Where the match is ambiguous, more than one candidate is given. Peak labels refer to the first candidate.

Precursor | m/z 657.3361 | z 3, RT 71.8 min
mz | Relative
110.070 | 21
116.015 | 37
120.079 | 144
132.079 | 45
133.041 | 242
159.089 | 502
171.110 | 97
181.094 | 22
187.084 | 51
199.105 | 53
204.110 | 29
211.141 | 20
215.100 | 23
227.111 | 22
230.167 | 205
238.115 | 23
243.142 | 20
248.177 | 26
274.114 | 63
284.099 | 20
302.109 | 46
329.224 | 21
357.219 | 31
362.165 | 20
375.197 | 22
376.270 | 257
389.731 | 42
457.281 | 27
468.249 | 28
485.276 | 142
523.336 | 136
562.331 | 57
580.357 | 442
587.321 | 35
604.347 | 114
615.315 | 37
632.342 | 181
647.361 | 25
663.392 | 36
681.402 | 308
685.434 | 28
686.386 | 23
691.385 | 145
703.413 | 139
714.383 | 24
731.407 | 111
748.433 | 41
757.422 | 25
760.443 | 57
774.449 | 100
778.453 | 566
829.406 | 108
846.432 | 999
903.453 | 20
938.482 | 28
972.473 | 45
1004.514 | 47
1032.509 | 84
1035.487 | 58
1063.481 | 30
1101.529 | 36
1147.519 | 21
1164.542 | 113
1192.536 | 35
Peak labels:
* 120.079 = Imm-F
* 133.041 = Imm-C(cam)
* 159.089 = Imm-W
* 171.110 = PT-CO internal
* 181.094 = PT-H2O internal
* 199.105 = PT internal
* 215.100 = VD internal
* 227.111 = b2-NH3
* 230.167 = tag ion
* 243.142 = b4(2+)
* 274.114 = DW-CO internal
* 302.109 = DW internal
* 329.224 = a3
* 357.219 = b3
* 362.165 = FVD internal
* 375.197 = QFV internal
* 376.270 = y1
* 389.731 = y5(2+)
* 457.281 = a4
* 468.249 = b4-NH3
* 485.276 = b4
* 523.336 = y2
* 580.357 = y3
* 604.347 = a5
* 615.315 = b5-NH3
* 632.342 = b5
* 663.392 = y4-H2O
* 681.402 = y4
* 703.413 = a6
* 714.383 = b6-NH3
* 731.407 = b6
* 760.443 = y5-H2O
* 778.453 = y5
* 829.406 = b7-NH3
* 846.432 = b7
* 938.482 = y6
* 1004.514 = a8
* 1032.509 = b8
* 1164.542 = a9
* 1192.536 = b9
Proposed peptides:
- RSIQFVDWC[+57.0215]PTGFK[+229.1629] 99%
Chemical formula: C88[13C]4H137N22[15N]O23S
Theoretical neutral mass: 1969.0083 Da
Share of listed intensity explained: 85%
Backbone bonds with an ion: 11 of 13
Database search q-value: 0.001
Observed mass: 1968.986 Da

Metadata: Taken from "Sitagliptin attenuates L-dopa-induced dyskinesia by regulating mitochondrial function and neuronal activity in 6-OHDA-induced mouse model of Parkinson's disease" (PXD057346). The biological source of the sample is Mus musculus. Sample details: run type: fraction series; material: striatum; mixed conditions: vehicle + L-dopa and sitagliptin + L-dopa; fraction: fraction 11. The peptides result from digestion with trypsin. Data were collected with HCD fragmentation on Orbitrap Exploris 240.